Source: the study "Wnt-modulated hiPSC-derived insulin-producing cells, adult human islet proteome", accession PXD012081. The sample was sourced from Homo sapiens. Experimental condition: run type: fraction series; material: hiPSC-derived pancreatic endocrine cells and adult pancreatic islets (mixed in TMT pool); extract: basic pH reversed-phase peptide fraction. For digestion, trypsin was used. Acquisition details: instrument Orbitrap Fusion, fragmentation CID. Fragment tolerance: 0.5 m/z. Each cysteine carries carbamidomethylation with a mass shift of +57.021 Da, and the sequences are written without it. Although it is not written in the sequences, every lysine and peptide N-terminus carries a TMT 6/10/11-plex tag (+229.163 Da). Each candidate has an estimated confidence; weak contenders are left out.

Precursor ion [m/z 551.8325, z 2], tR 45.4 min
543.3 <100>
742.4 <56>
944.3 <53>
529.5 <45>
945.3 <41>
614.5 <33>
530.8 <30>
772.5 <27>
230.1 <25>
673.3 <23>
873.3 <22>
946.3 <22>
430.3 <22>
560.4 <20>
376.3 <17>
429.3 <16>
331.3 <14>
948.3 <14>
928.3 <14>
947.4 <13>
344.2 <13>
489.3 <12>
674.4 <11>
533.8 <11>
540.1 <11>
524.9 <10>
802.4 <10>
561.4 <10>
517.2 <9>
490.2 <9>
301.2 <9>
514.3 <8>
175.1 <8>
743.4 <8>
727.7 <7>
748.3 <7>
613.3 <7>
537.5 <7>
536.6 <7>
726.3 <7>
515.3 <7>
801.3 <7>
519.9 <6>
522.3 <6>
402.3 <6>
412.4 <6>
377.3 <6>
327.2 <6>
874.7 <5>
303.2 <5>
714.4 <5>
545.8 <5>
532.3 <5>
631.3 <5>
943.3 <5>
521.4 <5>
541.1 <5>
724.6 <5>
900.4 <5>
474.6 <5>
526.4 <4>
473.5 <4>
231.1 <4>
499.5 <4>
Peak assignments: 175.1 = y1 +R, 489.3 = y3 +QW, 560.4 = y4 +A, 673.3 = y5 +I, 772.5 = y6 +V, 331.3 = b1 +T, 430.3 = b2 +V, 614.5 = b4 +IA, 742.4 = b5 +Q, 344.2 = y2-NH3, 412.4 = b2-H2O, 724.6 = b5-H2O, 303.2 = a1, 402.3 = a2, 561.4 = y4 iso1, 674.4 = y5 iso1, 743.4 = b5 iso1
Peptide: TVIAQWR
How sure: secure, 99%
Mods: only the fixed ones | Monoisotopic mass: 1101.6498 Da | Mass error: +0.6 ppm | Source protein: Fatty-acid amide hydrolase 1 (FAAH, O00519) | Protein positions: 457-463 | Observed mass: 1101.650 Da